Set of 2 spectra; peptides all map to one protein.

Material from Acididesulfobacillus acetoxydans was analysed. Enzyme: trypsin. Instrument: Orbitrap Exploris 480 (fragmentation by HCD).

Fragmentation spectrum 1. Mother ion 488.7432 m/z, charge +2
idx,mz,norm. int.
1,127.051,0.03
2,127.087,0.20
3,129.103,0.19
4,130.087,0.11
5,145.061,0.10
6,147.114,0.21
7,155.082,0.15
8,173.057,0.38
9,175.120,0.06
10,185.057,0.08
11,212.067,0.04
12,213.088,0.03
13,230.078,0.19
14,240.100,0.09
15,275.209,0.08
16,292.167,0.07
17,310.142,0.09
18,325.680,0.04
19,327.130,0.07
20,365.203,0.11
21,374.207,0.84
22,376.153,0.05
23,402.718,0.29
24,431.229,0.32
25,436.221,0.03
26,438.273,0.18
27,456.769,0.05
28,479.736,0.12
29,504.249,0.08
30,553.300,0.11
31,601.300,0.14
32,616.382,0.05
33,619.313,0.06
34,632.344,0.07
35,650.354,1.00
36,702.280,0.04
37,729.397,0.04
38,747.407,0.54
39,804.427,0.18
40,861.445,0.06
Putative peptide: DGGPPDYKK [secure]
Labelled peaks: 127.087 internal-GP-CO, 129.103 y1-H2O, 130.087 y1-NH3, 145.061 a2, 147.114 y1, 155.082 internal-GP, 173.057 b2, 212.067 b3-H2O, 213.088 internal-PD, 230.078 b3, 275.209 y2, 292.167 internal-YK, 310.142 internal-PPD, 325.680 y5²⁺, 327.130 b4, 365.203 y6-H2O²⁺, 374.207 y6²⁺, 376.153 internal-PDY, 402.718 y7²⁺, 431.229 y8²⁺, 438.273 y3, 479.736 precursor-H2O²⁺, 504.249 internal-PDYK, 553.300 y4, 601.300 internal-PPDYK, 632.344 y5-H2O, 650.354 y5, 702.280 b7, 729.397 y6-H2O, 747.407 y6, 804.427 y7, 861.445 y8

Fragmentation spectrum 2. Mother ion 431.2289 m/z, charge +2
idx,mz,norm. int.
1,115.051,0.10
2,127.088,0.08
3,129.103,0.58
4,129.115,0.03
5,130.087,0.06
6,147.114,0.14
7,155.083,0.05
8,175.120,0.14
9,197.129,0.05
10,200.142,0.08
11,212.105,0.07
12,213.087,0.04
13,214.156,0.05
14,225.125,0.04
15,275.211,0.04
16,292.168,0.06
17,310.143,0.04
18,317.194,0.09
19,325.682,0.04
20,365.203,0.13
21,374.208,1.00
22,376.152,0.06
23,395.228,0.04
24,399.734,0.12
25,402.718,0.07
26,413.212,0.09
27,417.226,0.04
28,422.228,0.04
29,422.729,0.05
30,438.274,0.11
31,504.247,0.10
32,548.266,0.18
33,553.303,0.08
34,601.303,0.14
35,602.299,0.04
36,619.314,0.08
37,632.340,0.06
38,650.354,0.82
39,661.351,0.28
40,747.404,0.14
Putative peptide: GGPPDYKK [secure]
Labelled peaks: 115.051 b2, 127.088 internal-GP-CO, 129.103 y1-H2O, 130.087 y1-NH3, 147.114 y1, 155.083 internal-GP, 212.105 b3, 213.087 internal-PD, 275.211 y2, 292.168 internal-YK, 310.143 internal-PPD, 325.682 y5²⁺, 365.203 y6-H2O²⁺, 374.208 y6²⁺, 376.152 internal-PDY, 402.718 y7²⁺, 422.228 precursor-H2O²⁺, 438.274 y3, 504.247 internal-PDYK, 553.303 y4, 601.303 internal-PPDYK, 632.340 y5-H2O, 650.354 y5, 747.404 y6

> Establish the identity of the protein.
Sulfite reductase (NADPH) (DEACI_0669, A0A8S0X3E4).

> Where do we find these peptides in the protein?
DGGPPDYKK (5-13), GGPPDYKK (6-13).

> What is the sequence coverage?
They account for 9 of the protein's 352 residues (3%).